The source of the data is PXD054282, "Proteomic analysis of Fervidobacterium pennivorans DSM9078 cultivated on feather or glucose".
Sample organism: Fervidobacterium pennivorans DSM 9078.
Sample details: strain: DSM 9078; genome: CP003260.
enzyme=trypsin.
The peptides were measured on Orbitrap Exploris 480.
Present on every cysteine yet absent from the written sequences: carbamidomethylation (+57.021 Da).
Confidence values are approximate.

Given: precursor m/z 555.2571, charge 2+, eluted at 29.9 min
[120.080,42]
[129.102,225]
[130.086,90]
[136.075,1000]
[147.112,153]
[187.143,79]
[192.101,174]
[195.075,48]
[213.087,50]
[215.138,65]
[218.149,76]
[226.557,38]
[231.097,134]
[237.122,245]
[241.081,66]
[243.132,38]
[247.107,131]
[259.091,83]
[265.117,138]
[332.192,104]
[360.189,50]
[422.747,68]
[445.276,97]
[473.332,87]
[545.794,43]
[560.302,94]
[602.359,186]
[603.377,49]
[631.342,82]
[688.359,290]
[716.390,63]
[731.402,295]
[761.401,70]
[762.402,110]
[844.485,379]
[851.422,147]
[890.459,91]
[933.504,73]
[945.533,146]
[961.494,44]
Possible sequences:
* EEYGADLGGAK	0.99
Modified residues: none | Calculated mass: 1108.5037 Da | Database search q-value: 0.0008 | From protein: Fructose-1,6-bisphosphate aldolase, class II (Ferpe_0489, H9UAT4) | Position in protein: 228-238 | Protein's organism: Fervidobacterium pennivorans
Identified fragments: {"147.112": "y1+", "218.149": "y2+", "332.192": "y4+", "445.276": "y5+", "560.302": "y6+", "631.342": "y7+", "688.359": "y8+", "851.422": "y9+", "259.091": "b2+", "129.102": "y1-H2O+", "130.086": "y1-NH3+", "241.081": "b2-H2O+", "231.097": "a2+", "136.075": "Y immonium"}